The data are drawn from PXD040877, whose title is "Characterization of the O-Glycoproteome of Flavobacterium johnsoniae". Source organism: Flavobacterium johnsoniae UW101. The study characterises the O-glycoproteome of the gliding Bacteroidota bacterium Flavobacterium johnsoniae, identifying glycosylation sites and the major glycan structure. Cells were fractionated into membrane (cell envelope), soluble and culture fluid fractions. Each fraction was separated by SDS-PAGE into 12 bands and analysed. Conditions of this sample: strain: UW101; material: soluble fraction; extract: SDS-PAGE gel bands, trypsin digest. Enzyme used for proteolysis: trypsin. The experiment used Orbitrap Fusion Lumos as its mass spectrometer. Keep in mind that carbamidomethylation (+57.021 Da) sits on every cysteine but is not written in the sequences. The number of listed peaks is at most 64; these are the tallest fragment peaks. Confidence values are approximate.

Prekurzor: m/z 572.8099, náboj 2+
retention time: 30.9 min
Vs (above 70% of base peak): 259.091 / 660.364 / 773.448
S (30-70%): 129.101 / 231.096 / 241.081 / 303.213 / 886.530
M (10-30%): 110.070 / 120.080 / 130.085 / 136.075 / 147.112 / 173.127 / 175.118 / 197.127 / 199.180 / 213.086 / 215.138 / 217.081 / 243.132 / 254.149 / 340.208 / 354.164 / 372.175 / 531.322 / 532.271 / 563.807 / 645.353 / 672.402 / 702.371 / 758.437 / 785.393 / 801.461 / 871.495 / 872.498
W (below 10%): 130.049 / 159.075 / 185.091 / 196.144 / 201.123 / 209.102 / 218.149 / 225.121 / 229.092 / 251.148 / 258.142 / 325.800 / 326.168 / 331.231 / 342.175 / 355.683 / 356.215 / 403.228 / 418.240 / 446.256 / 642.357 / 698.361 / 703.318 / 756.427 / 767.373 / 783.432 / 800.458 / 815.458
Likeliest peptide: (+42.01)-SELLEIDRK (fairly confident)
Modifications: acetylation on the N-terminus
Formula: C49H85N13O18
Mass error: -7.3 ppm
Explained intensity: 59%
Bonds covered: 8 of 8
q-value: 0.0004
Measured neutral mass: 1143.605 Da
Residues the ladder does not order: none
Assigned peaks: 129.101 (y1-H2O+), 130.049 (b1+), 130.085 (y1-NH3+), 147.112 (y1+), 215.138 (internal-EL-CO), 225.121 (internal-EL-H2O), 231.096 (a2+), 241.081 (b2-H2O+), 243.132 (internal-EL), 259.091 (b2+), 303.213 (y2+), 354.164 (b3-H2O+), 356.215 (internal-ELL), 372.175 (b3+), 418.240 (y3+), 531.322 (y4+), 563.807 (prec-H2O++), 642.357 (y5-H2O+), 660.364 (y5+), 756.427 (y6-NH3+), 773.448 (y6+), 886.530 (y7+)